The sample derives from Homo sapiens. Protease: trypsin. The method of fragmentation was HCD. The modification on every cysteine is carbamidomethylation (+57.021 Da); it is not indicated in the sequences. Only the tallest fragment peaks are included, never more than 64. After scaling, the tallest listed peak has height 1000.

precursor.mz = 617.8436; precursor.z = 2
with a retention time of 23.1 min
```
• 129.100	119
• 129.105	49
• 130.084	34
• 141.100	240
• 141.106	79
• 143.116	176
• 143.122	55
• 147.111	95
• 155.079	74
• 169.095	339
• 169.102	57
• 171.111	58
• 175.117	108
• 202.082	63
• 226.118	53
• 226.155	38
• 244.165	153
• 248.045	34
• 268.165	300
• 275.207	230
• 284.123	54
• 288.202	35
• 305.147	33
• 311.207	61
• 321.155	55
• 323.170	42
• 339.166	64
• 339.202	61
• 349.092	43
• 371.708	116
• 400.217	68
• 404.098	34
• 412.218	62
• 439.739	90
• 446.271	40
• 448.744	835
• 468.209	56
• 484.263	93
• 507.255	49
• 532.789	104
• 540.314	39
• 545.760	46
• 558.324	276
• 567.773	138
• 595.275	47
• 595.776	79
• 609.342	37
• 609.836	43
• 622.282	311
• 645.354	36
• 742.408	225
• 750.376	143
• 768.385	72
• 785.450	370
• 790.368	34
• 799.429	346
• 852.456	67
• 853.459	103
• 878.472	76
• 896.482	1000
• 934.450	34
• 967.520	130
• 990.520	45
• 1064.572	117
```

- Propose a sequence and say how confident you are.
  1) GLPAPGPSPADKK 99%

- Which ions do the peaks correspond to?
  y1-NH3 at 130.08; PA-CO internal at 141.10; a2 at 143.12; y1 at 147.11; PG internal at 155.08; PA internal at 169.10; b2 at 171.11; APG internal at 226.12; b3 at 268.17; y2 at 275.21; PAD internal at 284.12; a4 at 311.21; PAPG internal at 323.17; PGPS internal at 339.17; b4 at 339.20; y7++ at 371.71; y8++ at 400.22; PADK internal at 412.22; y9-H2O++ at 439.74; y9++ at 448.74; PSPAD internal at 468.21; y10++ at 484.26; PAPGPS internal at 507.26; y11++ at 532.79; y5-H2O at 540.31; y5 at 558.32; y6 at 645.35; y7 at 742.41; y8 at 799.43; y9-H2O at 878.47; y9 at 896.48; y10 at 967.52; y11 at 1064.57

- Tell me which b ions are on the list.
  b2, b3 and b4.